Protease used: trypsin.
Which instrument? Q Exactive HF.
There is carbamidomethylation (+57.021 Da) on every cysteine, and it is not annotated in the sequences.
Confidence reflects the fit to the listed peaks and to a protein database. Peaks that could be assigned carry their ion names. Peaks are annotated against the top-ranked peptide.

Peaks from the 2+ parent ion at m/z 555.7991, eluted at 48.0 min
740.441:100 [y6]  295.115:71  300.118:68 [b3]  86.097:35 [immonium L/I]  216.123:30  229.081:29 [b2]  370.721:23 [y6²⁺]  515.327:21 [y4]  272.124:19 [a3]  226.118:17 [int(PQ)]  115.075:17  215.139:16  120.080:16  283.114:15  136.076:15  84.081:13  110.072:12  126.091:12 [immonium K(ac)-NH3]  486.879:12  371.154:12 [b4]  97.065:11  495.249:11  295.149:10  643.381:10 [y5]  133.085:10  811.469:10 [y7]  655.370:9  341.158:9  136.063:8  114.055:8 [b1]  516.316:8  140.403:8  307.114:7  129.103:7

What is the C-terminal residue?
Arginine, written R.

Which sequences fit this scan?
[+42.0106]-ADAAPQLGK[+42.0106]R (high)

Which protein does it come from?
m7GpppX diphosphatase (DCPS, Q96C86), residues 2 to 11.

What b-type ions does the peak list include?
b1, b2, b3 and b4.